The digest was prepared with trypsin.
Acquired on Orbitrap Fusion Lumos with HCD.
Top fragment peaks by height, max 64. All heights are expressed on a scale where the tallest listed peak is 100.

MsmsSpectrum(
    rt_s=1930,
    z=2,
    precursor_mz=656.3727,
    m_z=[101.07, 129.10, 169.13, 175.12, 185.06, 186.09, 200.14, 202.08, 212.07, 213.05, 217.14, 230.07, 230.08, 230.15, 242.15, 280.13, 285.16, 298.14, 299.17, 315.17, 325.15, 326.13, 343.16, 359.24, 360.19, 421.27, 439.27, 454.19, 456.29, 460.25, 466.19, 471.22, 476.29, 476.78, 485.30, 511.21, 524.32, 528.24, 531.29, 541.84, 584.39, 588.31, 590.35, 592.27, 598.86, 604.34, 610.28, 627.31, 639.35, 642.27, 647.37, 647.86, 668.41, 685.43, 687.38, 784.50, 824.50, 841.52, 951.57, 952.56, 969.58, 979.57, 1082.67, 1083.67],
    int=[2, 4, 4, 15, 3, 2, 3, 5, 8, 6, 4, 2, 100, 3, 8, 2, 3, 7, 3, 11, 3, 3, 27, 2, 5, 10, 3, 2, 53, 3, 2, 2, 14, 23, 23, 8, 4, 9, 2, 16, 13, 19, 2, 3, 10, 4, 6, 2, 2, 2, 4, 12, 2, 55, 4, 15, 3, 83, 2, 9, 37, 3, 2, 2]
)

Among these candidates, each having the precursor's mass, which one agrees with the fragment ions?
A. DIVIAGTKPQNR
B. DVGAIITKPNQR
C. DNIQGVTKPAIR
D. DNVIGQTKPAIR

DNIQGVTKPAIR (C). b and y ion matches: 2 for A, 5 for B, 18 for C and 10 for D.

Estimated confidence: 0.99
Peak annotations:
- immonium Q, 101.07
- y1+, 175.12
- internal-QG, 186.09
- a2+, 202.08
- b2-H2O+, 212.07
- b2-NH3+, 213.05
- b2+, 230.08
- internal-TK, 230.15
- internal-IQ, 242.15
- internal-QGV, 285.16
- internal-IQG, 299.17
- a3+, 315.17
- b3-H2O+, 325.15
- b3-NH3+, 326.13
- b3+, 343.16
- y3+, 359.24
- y8++, 421.27
- y4-NH3+, 439.27
- b4-NH3+, 454.19
- y4+, 456.29
- b4+, 471.22
- y9-H2O++, 476.29
- y9-NH3++, 476.78
- y9++, 485.30
- b5-NH3+, 511.21
- b5+, 528.24
- y10++, 541.84
- y5+, 584.39
- y11-NH3++, 590.35
- y11++, 598.86
- b6-NH3+, 610.28
- b6+, 627.31
- precursor-H2O++, 647.37
- precursor-NH3++, 647.86
- y6-NH3+, 668.41
- y6+, 685.43
- y7+, 784.50
- y8-NH3+, 824.50
- y8+, 841.52
- y9-H2O+, 951.57
- y9-NH3+, 952.56
- y9+, 969.58
- y10+, 1082.67
- y10+ iso1, 1083.67